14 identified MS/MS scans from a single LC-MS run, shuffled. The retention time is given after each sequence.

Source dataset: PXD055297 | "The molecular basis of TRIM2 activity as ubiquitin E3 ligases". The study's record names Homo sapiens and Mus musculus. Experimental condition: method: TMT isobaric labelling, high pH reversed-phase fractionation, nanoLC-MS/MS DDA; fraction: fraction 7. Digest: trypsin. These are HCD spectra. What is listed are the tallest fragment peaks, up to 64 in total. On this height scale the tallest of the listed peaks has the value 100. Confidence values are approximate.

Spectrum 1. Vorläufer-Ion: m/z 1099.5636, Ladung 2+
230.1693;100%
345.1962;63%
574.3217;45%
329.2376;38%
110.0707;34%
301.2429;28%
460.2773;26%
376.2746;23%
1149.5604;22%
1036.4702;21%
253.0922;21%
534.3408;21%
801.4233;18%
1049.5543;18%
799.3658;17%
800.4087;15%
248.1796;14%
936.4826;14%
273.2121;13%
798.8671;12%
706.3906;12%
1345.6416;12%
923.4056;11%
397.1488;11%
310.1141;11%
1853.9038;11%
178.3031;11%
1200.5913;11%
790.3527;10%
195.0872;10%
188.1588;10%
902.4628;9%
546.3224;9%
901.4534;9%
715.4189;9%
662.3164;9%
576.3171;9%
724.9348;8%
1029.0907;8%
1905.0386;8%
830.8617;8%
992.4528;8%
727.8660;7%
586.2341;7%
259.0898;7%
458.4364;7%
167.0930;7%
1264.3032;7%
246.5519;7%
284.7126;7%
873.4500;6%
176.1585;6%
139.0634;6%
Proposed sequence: (tmt)-N(deam)STEC(cam)TLILTEGDSAK(tmt)
Match probability: 0.99
Ion assignments: y1 +K(tmt) at 376.2746, y3 +SA at 534.3408, y5 +GD at 706.3906, y7 +TE at 936.4826, y8 +L at 1049.5543, y15 at 1853.9038, b1 +(tmt)-N(deam) at 345.1962, b4 +STE at 662.3164, b6 +C(cam)T at 923.4056, b7 +L at 1036.4702, b8 +I at 1149.5604, whole tag at 230.1693
Eluted at 62.0 min

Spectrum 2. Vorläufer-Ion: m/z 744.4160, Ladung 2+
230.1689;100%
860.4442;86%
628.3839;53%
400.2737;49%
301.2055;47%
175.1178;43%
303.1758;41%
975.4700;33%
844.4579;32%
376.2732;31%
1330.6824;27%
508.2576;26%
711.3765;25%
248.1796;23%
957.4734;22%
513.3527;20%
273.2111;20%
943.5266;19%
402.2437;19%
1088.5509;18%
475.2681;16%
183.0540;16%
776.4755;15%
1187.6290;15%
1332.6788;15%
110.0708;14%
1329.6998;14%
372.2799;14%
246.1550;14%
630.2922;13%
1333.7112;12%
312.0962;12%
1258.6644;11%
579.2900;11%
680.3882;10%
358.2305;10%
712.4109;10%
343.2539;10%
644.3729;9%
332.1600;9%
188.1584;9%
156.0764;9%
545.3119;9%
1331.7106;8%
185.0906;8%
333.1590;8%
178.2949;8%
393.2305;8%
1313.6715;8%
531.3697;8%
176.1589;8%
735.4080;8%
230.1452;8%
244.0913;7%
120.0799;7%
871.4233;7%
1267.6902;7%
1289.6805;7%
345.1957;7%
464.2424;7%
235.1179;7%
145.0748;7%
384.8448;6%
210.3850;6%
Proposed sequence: (tmt)-AVLN(deam)SEVLEQR
Match probability: 0.99
Ion assignments: y1 +R at 175.1178, y2 +Q at 303.1758, y5 +VLE at 644.3729, y7 +SE at 860.4442, y8 +N(deam) at 975.4700, y9 +L at 1088.5509, y10 +V at 1187.6290, b1 +(tmt)-A at 301.2055, b2 +V at 400.2737, b3 +L at 513.3527, b4 +N(deam) at 628.3839, b6 +SE at 844.4579, b7 +V at 943.5266, a1 at 273.2111, a2 at 372.2799, parent-H2O²⁺ at 735.4080, whole tag at 230.1689
Eluted at 54.4 min

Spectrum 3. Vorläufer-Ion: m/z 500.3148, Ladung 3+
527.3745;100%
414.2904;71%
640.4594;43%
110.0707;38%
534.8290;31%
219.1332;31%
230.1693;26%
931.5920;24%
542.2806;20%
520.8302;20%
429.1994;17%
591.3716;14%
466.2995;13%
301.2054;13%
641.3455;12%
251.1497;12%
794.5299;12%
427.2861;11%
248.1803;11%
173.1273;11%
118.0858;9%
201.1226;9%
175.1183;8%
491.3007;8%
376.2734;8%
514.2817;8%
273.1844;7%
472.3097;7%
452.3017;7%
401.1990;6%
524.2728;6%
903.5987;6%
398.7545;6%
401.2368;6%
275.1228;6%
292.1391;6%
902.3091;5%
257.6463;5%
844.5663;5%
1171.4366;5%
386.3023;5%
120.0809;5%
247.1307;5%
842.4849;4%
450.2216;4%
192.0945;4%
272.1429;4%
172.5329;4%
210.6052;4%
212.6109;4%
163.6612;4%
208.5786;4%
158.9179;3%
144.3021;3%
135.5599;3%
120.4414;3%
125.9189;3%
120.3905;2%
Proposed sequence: (tmt)-ALLLPGHHLVTV
Match probability: 0.99
Ion assignments: y1 +V at 118.0858, y2 +T at 219.1332, b1 +(tmt)-A at 301.2054, b2 +L at 414.2904, b3 +L at 527.3745, b4 +L at 640.4594, b6 +PG at 794.5299, b7 +H at 931.5920, b7²⁺ at 466.2995, b8²⁺ +H at 534.8290, b9²⁺ +L at 591.3716, y2-H2O at 201.1226, a7 at 903.5987, int HH-CO at 247.1307, int HL at 251.1497, int HH at 275.1228, int PGH at 292.1391, int PGHH at 429.1994, int PGHHL at 542.2806, imm H at 110.0707, whole tag at 230.1693
Eluted at 70.7 min

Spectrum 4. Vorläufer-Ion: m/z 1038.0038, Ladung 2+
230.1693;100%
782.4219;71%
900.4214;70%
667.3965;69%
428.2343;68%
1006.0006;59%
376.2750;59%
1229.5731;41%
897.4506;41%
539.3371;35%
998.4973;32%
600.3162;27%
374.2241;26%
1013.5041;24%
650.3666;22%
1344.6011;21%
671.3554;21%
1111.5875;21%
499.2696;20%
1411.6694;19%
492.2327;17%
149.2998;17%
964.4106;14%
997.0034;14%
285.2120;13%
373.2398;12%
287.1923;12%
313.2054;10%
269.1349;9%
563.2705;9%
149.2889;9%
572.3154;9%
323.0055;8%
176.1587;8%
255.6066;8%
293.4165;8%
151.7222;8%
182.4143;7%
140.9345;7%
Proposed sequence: (tmt)-M(ox)DATANDITN(deam)DQYK(tmt)
Match probability: 0.99
Ion assignments: y1 +K(tmt) at 376.2750, y2 +Y at 539.3371, y3 +Q at 667.3965, y4 +D at 782.4219, y5 +N(deam) at 897.4506, y6 +T at 998.4973, y7 +I at 1111.5875, b2 +(tmt)-M(ox)D at 492.2327, b3 +A at 563.2705, y3-NH3 at 650.3666, b2-CH4SO at 428.2343, b3-CH4SO at 499.2696, b4-CH4SO at 600.3162, b5-CH4SO at 671.3554, b7-CH4SO at 900.4214, b8-CH4SO at 1013.5041, b11-CH4SO at 1344.6011, parent-CH4SO²⁺ at 1006.0006, whole tag at 230.1693
Eluted at 39.6 min

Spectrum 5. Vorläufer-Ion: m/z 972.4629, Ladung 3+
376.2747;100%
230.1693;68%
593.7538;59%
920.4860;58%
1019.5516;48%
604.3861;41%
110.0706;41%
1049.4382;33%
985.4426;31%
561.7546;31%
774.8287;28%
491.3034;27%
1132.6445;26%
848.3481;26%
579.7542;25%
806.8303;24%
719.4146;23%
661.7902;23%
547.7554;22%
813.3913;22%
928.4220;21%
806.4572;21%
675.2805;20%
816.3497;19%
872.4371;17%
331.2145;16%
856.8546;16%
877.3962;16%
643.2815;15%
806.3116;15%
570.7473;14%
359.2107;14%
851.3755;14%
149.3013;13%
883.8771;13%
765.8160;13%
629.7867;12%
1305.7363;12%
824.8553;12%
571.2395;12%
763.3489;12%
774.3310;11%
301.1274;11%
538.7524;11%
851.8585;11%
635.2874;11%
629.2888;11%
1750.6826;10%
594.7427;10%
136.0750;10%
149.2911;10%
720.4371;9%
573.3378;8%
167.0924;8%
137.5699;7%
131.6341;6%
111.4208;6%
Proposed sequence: (tmt)-EM(ox)EQNN(deam)GHYFDTAIVNSDLDK(tmt)
Match probability: 0.95
Ion assignments: y1 +K(tmt) at 376.2747, y2 +D at 491.3034, y3 +L at 604.3861, y4 +D at 719.4146, y5 +S at 806.4572, y6 +N at 920.4860, y7 +V at 1019.5516, y8 +I at 1132.6445, b1 +(tmt)-E at 359.2107, b3 +M(ox)E at 635.2874, b4 +Q at 763.3489, b5 +N at 877.3962, b7 +N(deam)G at 1049.4382, b8²⁺ +H at 593.7538, b9²⁺ +Y at 675.2805, b12²⁺ +FDT at 856.8546, b5-CH4SO at 813.3913, b6-CH4SO at 928.4220, b7-CH4SO at 985.4426, b12-NH3²⁺ at 848.3481, b13-NH3²⁺ at 883.8771, a1 at 331.2145, int HY at 301.1274, imm H at 110.0706, imm Y at 136.0750, whole tag at 230.1693
Eluted at 66.3 min

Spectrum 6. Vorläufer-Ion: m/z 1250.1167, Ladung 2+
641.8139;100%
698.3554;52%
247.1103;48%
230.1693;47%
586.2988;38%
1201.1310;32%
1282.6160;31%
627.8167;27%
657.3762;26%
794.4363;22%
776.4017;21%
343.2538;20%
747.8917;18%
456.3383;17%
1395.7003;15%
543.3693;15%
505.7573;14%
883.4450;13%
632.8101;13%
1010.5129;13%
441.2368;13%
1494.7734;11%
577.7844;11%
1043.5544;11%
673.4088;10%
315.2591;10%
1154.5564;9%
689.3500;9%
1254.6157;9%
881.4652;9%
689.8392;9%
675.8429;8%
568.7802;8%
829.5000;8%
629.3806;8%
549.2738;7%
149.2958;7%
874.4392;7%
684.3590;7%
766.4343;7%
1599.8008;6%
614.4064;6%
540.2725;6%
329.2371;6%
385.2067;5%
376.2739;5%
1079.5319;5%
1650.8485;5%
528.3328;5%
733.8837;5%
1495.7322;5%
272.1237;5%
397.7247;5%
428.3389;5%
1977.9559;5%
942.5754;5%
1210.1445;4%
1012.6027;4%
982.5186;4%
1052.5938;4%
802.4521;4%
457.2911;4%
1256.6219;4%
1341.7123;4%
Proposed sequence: (tmt)-VQAEHSESGQLVGVDLSTGEPM
Match probability: 0.99
Ion assignments: y2 +PM at 247.1103, b1 +(tmt)-V at 329.2371, b2 +Q at 457.2911, b3 +A at 528.3328, b4 +E at 657.3762, b5 +H at 794.4363, b6 +S at 881.4652, b7 +E at 1010.5129, b9 +SG at 1154.5564, b10 +Q at 1282.6160, b11 +L at 1395.7003, b11²⁺ at 698.3554, b12 +V at 1494.7734, b12²⁺ at 747.8917, b13²⁺ +G at 776.4017, b14 +V at 1650.8485, b15²⁺ +D at 883.4450, b8-H2O at 1079.5319, b11-H2O²⁺ at 689.3500, b11-NH3²⁺ at 689.8392, b15-H2O²⁺ at 874.4392, a4 at 629.3806, a5 at 766.4343, a7 at 982.5186, a10 at 1254.6157, int GVD at 272.1237, int GVDL at 385.2067, whole tag at 230.1693
Eluted at 67.2 min

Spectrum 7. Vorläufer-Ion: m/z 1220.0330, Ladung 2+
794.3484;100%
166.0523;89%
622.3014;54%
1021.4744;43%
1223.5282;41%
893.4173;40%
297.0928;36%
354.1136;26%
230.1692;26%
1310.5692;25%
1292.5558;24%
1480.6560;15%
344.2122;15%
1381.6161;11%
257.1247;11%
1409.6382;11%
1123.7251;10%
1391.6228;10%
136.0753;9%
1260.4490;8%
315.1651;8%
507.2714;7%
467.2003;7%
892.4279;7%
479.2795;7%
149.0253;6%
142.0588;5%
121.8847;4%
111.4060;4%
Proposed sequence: (tmt)-NYDGDVQSDSVAQGYGSLGMM(ox)
Match probability: 0.95
Ion assignments: y1 +M(ox) at 166.0523, y2 +M at 297.0928, y3 +G at 354.1136, y4 +L at 467.2003, b1 +(tmt)-N at 344.2122, b2 +Y at 507.2714, b3 +D at 622.3014, b5 +GD at 794.3484, b6 +V at 893.4173, b7 +Q at 1021.4744, b9 +SD at 1223.5282, b10 +S at 1310.5692, b11 +V at 1409.6382, b12 +A at 1480.6560, b10-H2O at 1292.5558, b11-H2O at 1391.6228, a2 at 479.2795, int AQG at 257.1247, int VQS at 315.1651, imm Y at 136.0753, whole tag at 230.1692
Eluted at 61.8 min

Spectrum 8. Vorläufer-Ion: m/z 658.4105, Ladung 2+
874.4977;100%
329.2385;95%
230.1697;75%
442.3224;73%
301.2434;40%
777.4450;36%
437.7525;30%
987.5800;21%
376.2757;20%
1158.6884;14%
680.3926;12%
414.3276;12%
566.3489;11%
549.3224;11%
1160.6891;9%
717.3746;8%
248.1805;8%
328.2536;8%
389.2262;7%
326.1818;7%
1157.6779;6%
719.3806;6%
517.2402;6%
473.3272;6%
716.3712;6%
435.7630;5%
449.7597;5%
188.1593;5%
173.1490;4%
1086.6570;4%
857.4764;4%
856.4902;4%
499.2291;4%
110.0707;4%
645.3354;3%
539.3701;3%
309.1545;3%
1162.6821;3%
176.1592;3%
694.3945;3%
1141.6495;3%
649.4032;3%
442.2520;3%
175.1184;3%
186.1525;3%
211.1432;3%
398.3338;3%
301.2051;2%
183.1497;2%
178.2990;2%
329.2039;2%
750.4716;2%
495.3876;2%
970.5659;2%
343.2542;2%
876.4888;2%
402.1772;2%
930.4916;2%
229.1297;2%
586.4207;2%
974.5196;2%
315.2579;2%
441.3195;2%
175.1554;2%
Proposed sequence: (tmt)-VLPPNW(kyn)K(tmt)
Match probability: 0.90
Ion assignments: y1 +K(tmt) at 376.2757, y2 +W(kyn) at 566.3489, y3 +N at 680.3926, y4 +P at 777.4450, y4²⁺ at 389.2262, y5 +P at 874.4977, y5²⁺ at 437.7525, y6 +L at 987.5800, b1 +(tmt)-V at 329.2385, b2 +L at 442.3224, b3 +P at 539.3701, b5 +PN at 750.4716, y2-NH3 at 549.3224, y5-NH3 at 857.4764, a1 at 301.2434, a2 at 414.3276, parent-H2O²⁺ at 649.4032, int LP-CO at 183.1497, int LP at 211.1432, int PPN at 309.1545, int PNW(kyn) at 402.1772, int PPNW(kyn) at 499.2291, whole tag at 230.1697
Eluted at 63.8 min

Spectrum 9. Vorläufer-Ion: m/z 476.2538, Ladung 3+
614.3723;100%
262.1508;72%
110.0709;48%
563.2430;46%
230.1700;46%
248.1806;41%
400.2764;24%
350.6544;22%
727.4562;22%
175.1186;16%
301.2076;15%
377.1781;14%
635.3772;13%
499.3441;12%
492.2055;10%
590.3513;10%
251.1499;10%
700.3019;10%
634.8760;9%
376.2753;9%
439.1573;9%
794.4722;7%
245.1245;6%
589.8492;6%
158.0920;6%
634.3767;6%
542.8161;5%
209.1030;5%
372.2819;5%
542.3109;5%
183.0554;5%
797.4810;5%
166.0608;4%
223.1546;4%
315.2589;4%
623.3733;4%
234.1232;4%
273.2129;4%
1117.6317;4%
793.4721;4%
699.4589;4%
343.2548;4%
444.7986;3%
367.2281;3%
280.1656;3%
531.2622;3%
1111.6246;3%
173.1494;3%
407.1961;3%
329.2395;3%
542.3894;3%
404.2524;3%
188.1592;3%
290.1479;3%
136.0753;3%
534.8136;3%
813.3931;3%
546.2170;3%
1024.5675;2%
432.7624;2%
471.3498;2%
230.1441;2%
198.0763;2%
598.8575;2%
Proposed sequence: (tmt)-AVVDLHADDSR
Match probability: 0.99
Ion assignments: y1 +R at 175.1186, y2 +S at 262.1508, y3 +D at 377.1781, y4 +D at 492.2055, y5 +A at 563.2430, y6 +H at 700.3019, y6²⁺ at 350.6544, y7 +L at 813.3931, y7²⁺ at 407.1961, b1 +(tmt)-A at 301.2076, b2 +V at 400.2764, b3 +V at 499.3441, b4 +D at 614.3723, b5 +L at 727.4562, b6²⁺ +H at 432.7624, y1-NH3 at 158.0920, y2-NH3 at 245.1245, y5-NH3 at 546.2170, a1 at 273.2129, a2 at 372.2819, a3 at 471.3498, a5 at 699.4589, int HA at 209.1030, int LH-CO at 223.1546, int LH at 251.1499, int HADD at 439.1573, imm H at 110.0709, whole tag at 230.1700
Eluted at 34.6 min

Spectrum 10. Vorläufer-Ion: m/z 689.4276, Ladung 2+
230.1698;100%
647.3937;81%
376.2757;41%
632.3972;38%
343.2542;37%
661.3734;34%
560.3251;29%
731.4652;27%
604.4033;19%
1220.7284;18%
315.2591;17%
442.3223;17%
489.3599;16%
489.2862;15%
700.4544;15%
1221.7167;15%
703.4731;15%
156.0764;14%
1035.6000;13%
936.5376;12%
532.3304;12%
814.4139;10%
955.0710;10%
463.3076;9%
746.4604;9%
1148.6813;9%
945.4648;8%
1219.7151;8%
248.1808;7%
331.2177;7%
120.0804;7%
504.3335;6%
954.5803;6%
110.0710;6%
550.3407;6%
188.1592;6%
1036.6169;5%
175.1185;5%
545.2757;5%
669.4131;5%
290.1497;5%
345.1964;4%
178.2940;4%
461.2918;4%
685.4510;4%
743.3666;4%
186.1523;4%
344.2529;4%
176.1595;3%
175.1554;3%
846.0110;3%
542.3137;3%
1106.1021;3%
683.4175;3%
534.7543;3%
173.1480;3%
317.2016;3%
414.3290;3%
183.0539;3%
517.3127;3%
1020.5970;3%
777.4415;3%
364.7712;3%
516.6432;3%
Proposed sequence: (tmt)-LVW(kyn)VPSSK(tmt)
Match probability: 0.90
Ion assignments: y1 +K(tmt) at 376.2757, y2 +S at 463.3076, y3 +S at 550.3407, y4 +P at 647.3937, y5 +V at 746.4604, y6 +W(kyn) at 936.5376, y7 +V at 1035.6000, b1 +(tmt)-L at 343.2542, b2 +V at 442.3223, b3 +W(kyn) at 632.3972, b4 +V at 731.4652, y3-H2O at 532.3304, a1 at 315.2591, a2 at 414.3290, a3 at 604.4033, a4 at 703.4731, int VW(kyn) at 290.1497, whole tag at 230.1698
Eluted at 60.9 min

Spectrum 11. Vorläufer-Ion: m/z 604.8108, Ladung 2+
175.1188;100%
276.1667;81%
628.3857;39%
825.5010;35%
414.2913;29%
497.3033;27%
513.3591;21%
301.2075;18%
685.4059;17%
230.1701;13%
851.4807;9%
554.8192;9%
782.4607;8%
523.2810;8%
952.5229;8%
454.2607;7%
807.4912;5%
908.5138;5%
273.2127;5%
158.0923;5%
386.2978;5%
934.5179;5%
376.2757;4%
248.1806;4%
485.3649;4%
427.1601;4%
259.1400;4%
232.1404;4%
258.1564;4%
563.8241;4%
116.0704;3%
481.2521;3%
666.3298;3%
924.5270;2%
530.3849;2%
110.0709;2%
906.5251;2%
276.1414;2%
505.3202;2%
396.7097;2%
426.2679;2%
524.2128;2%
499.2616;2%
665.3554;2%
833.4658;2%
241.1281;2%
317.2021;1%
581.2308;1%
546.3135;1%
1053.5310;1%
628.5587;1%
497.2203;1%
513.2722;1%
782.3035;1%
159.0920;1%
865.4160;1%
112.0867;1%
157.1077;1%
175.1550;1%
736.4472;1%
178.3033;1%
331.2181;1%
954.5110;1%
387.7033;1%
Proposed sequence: (tmt)-ALVDGPC(triox)TR
Match probability: 0.90
Ion assignments: y1 +R at 175.1188, y2 +T at 276.1667, y3 +C(triox) at 427.1601, y4 +P at 524.2128, y5 +G at 581.2308, b1 +(tmt)-A at 301.2075, b2 +L at 414.2913, b3 +V at 513.3591, b4 +D at 628.3857, b5 +G at 685.4059, b6 +P at 782.4607, y1-H2O at 157.1077, y1-NH3 at 158.0923, y2-H2O at 258.1564, y2-NH3 at 259.1400, a1 at 273.2127, a2 at 386.2978, a3 at 485.3649, imm R-NH3 at 112.0867, whole tag at 230.1701
Eluted at 37.9 min

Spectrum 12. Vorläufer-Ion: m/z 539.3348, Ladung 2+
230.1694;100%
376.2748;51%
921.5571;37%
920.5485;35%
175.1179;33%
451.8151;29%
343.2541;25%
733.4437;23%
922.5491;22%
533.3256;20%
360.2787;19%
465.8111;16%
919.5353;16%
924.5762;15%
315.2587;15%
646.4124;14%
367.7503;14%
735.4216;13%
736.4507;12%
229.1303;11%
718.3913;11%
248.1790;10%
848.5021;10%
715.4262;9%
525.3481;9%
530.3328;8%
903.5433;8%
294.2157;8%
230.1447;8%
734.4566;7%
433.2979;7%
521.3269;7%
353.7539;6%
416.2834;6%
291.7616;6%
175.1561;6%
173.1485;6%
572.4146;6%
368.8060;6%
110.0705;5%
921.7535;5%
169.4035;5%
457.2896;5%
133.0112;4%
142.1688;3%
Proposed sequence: (tmt)-LW(kyn)ISVAR
Match probability: 0.90
Ion assignments: y1 +R at 175.1179, y6 at 735.4216, b1 +(tmt)-L at 343.2541, b2 +W(kyn) at 533.3256, b3 +I at 646.4124, b4 +S at 733.4437, b6 +VA at 903.5433, y2-NH3 at 229.1303, y6-NH3 at 718.3913, b4-H2O at 715.4262, a1 at 315.2587, parent-H2O²⁺ at 530.3328, whole tag at 230.1694
Eluted at 66.2 min

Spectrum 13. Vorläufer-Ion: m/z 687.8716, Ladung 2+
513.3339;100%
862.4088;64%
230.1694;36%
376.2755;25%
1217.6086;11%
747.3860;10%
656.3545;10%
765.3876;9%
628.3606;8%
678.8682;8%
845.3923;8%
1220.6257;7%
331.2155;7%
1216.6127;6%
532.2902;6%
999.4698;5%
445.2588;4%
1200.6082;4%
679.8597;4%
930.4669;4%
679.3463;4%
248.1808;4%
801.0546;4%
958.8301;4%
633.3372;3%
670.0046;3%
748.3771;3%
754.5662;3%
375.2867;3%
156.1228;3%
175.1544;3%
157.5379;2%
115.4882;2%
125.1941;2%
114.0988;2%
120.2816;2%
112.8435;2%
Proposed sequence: (tmt)-TNSTNN(deam)HK(tmt)
Match probability: 0.99
Ion assignments: y1 +K(tmt) at 376.2755, y2 +H at 513.3339, y3 +N(deam) at 628.3606, y6 +STN at 930.4669, b1 +(tmt)-T at 331.2155, b2 +N at 445.2588, b3 +S at 532.2902, b4 +T at 633.3372, b5 +N at 747.3860, b6 +N(deam) at 862.4088, b7 +H at 999.4698, b6-NH3 at 845.3923, parent-H2O²⁺ at 678.8682, parent-NH3²⁺ at 679.3463, whole tag at 230.1694
Eluted at 14.1 min

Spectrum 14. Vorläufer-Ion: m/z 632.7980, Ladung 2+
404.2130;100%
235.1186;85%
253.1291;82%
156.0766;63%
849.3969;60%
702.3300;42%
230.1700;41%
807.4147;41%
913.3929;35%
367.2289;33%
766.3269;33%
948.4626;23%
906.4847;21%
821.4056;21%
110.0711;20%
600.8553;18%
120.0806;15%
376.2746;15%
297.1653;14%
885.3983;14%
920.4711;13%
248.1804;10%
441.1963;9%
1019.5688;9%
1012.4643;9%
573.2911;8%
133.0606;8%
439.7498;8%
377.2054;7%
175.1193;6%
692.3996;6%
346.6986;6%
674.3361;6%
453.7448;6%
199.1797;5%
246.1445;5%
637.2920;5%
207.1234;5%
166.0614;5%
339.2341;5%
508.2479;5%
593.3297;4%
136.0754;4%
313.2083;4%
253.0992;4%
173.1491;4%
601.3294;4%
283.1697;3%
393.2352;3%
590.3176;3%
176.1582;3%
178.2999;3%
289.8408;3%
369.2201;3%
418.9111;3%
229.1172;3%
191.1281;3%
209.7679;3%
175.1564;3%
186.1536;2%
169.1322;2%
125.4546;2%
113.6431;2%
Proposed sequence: (tmt)-M(ox)MEEFVPH
Match probability: 0.95
Ion assignments: y1 +H at 156.0766, y2 +P at 253.1291, b1 +(tmt)-M(ox) at 377.2054, b2 +M at 508.2479, b3 +E at 637.2920, b4 +E at 766.3269, b5 +F at 913.3929, b6 +V at 1012.4643, y2-H2O at 235.1186, b3-CH4SO at 573.2911, b4-CH4SO at 702.3300, b5-CH4SO at 849.3969, b6-CH4SO at 948.4626, a5 at 885.3983, imm H at 110.0711, imm F at 120.0806, whole tag at 230.1700
Eluted at 55.2 min